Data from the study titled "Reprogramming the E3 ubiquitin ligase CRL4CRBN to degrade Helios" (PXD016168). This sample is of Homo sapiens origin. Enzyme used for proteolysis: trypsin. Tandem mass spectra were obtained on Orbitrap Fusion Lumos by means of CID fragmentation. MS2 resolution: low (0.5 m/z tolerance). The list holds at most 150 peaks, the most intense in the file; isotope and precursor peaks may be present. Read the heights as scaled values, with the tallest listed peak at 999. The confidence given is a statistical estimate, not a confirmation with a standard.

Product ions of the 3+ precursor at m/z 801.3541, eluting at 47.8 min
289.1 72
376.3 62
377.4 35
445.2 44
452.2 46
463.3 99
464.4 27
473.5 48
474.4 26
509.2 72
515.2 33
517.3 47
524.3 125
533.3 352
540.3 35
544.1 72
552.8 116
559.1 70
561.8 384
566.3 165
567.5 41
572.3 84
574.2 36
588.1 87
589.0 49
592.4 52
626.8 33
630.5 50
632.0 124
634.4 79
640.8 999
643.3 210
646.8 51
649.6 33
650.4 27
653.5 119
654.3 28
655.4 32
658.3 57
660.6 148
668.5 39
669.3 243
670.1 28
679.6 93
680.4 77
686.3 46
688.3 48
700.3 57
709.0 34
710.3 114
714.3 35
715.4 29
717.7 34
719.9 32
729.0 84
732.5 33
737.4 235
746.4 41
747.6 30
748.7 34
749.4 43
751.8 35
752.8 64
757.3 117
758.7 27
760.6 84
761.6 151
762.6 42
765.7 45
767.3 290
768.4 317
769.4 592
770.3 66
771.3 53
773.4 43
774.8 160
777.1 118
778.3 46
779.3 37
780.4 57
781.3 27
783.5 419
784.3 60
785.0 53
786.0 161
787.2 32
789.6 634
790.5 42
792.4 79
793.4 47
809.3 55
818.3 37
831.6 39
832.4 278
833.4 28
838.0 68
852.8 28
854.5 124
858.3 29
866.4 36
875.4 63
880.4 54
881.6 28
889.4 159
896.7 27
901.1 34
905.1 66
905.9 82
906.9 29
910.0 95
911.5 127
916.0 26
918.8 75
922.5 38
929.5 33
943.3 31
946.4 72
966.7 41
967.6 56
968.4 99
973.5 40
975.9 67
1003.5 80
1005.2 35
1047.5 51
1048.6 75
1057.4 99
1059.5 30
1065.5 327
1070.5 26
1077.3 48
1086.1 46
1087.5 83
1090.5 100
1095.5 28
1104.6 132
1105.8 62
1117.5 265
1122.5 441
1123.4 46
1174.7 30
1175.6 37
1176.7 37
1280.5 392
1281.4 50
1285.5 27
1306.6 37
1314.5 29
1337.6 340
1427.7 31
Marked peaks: nothing assigned
Call: no peptide assigned
Neutral mass: 2401.040 Da